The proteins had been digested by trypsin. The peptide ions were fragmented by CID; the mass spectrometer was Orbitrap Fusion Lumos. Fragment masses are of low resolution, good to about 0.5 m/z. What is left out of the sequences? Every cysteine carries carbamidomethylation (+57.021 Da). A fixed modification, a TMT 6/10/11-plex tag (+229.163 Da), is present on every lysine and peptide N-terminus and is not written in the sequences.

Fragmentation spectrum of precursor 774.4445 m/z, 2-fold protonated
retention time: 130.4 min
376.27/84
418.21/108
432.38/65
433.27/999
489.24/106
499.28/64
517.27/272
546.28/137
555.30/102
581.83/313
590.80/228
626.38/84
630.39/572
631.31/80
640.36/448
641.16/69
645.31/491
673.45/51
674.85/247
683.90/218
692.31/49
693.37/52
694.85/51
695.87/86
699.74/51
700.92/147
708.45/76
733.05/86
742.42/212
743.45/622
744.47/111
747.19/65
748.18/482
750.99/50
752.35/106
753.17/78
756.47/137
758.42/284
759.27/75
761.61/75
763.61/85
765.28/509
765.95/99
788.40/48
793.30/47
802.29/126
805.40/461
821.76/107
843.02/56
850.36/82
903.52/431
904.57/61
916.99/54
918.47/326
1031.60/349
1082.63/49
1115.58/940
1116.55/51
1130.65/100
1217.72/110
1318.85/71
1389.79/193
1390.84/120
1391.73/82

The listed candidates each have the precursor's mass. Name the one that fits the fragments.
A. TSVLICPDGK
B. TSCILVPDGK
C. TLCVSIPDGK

A, i.e. TSVLICPDGK. The counts of b and y ions that match are 14 for A, 9 for B and 7 for C.

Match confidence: 99%
Assigned peaks: y1 at 376.27, b2 at 418.21, y2 at 433.27, a3 at 489.24, b3-H2O at 499.28, b3 at 517.27, b4 at 630.39, b4 13C at 631.31, y4 at 645.31, b5 at 743.45, b5 13C at 744.47, parent-H2O^2+ at 765.28, y5-NH3 at 788.40, y5 at 805.40, b6 at 903.52, b6 13C at 904.57, y6 at 918.47, y7 at 1031.60, b8 at 1115.58, b8 13C at 1116.55, y8 at 1130.65, y9 at 1217.72